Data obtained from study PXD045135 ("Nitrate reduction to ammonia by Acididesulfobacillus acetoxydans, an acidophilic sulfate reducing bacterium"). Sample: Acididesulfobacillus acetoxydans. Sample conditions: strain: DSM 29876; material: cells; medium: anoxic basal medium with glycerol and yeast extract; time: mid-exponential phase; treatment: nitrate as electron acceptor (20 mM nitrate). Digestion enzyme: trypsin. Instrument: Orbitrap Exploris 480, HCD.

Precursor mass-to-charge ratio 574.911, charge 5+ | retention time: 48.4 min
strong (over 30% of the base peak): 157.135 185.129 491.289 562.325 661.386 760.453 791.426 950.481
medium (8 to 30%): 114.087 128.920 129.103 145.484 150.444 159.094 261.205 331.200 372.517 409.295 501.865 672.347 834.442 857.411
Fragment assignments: y(4) = 491.289, y(5) +A = 562.325, y(6) +V = 661.386, y(6) 2+ = 331.200, y(7) +V = 760.453, b(2) +IA = 185.129, y(1)-H2O = 129.103, a(2) = 157.135, W immonium = 159.094
Top candidate: IAWEEAEHASKFAELLGEVVVADTKK
Conf.: 0.60